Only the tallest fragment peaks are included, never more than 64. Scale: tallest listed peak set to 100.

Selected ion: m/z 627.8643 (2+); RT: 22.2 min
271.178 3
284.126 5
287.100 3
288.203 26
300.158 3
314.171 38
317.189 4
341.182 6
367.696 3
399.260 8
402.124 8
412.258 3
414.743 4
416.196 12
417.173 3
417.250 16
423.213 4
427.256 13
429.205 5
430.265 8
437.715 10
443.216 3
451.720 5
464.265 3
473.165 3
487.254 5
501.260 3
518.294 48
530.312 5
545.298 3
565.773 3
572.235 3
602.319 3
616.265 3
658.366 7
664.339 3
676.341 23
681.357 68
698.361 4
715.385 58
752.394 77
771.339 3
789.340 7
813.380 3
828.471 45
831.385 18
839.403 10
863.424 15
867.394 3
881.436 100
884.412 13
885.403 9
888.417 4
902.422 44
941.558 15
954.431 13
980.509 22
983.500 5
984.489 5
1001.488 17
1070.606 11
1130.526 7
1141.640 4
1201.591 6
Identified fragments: 288.203 y2, 530.312 y4, 658.366 y5, 715.385 y6, 828.471 y7, 414.743 y7²⁺, 941.558 y8, 1070.606 y9, 1141.640 y10, 314.171 b3, 427.256 b4, 271.178 y2-NH3, 698.361 y6-NH3, 399.260 a4, 412.258 int. IIGQ
Best candidate: LAEIIGQNQLR, confident, 99%
Chemical formula: C54H95N17O17; Precursor error: +3.9 ppm; Backbone bonds with an ion: 8 of 10; Protein match: Uncharacterized protein (MXAN_4150, Q1D4U8); Protein positions: 139-149; Species: Myxococcus xanthus; Neutral mass: 1253.714 Da
Likely also present: DSVDYPDFAAR [z=2] - 464.265 y4, 676.341 y6, 839.403 y7, 954.431 y8

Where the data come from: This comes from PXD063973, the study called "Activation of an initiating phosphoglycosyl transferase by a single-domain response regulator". Taxon: Myxococcus xanthus DK 1622. Recorded for this sample: strain: DK1622 background; material: cells. The peptides come from proteins digested with trypsin. MS2 spectra: HCD, acquired on Orbitrap Exploris 480.